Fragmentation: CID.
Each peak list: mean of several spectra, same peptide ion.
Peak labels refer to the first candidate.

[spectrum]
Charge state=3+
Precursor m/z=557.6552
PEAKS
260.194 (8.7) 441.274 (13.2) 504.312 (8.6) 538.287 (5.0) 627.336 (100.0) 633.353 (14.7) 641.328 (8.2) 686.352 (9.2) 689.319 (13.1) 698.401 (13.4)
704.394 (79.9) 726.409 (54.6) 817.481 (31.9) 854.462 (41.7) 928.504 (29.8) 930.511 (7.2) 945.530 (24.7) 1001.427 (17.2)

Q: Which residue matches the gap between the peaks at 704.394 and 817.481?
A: For a gap of 113.087, the match is leucine or isoleucine (L/I), with residue mass 113.084.

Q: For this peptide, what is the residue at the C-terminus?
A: Lysine, written K.

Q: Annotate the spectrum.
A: 260.19 y2 +LK, 504.31 y4 +ML, 633.35 y5 +E, 704.39 y6 +A, 817.48 y7 +I, 945.53 y8 +Q, 441.27 b5, 627.34 b7 +N(+0.98)A, 726.41 b8 +V, 854.46 b9 +Q, 928.50 y8-NH3, 538.29 b6-H2O, 641.33 b13-NH3^2, 698.40 a8

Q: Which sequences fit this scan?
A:
1) KGAALN(+0.98)AVQIAEMLLK | 99%